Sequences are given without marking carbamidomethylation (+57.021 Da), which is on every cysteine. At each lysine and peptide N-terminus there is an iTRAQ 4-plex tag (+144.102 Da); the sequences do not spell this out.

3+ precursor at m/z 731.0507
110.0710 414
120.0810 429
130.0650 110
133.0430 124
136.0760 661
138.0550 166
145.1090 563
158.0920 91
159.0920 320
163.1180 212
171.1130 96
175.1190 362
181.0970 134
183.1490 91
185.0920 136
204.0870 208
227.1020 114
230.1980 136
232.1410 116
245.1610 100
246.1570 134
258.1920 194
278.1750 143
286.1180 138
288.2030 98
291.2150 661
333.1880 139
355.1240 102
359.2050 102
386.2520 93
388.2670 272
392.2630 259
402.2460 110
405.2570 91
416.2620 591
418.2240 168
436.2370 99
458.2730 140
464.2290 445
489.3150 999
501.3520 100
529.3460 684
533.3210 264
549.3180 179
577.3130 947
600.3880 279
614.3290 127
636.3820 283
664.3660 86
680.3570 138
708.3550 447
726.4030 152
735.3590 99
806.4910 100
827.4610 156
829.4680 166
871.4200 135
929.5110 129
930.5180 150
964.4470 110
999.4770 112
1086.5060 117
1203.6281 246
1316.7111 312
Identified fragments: [(489.32, "y3"), (577.31, "b4"), (136.08, "immonium Y"), (291.22, "y1"), (145.11, "tag ion"), (708.36, "b5"), (464.23, "b3"), (120.08, "immonium F"), (636.38, "y4"), (392.26, "y2"), (549.32, "a4"), (333.19, "b2"), (680.36, "a5"), (185.09, "internal-SP"), (871.42, "b6"), (1086.51, "b8"), (232.14, "b1"), (999.48, "b7"), (806.49, "y6"), (245.16, "y3^2"), (436.24, "a3"), (171.11, "internal-GL")]
Sequences that fit: {"STMLMYQSPTTGLFPTK": "near certain"}
Modifications: only the fixed ones
Calculated mass: 2190.1308 Da
Intensity explained: 47%
Bonds covered: 13 of 16
From protein: Phosphorylase b kinase regulatory subunit beta (Phkb, Q7TSH2)
Residues: 50-66
Precursor neutral mass: 2190.130 Da
Stretches of unproven order: P9-T11, G12-L13

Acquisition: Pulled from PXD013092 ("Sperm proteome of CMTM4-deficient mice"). The sample originates from Mus musculus. Sample details: material: sperm; itraq mix: Cmtm4 knockout and wild type. Cleavage enzyme: trypsin. Spectra from Q Exactive.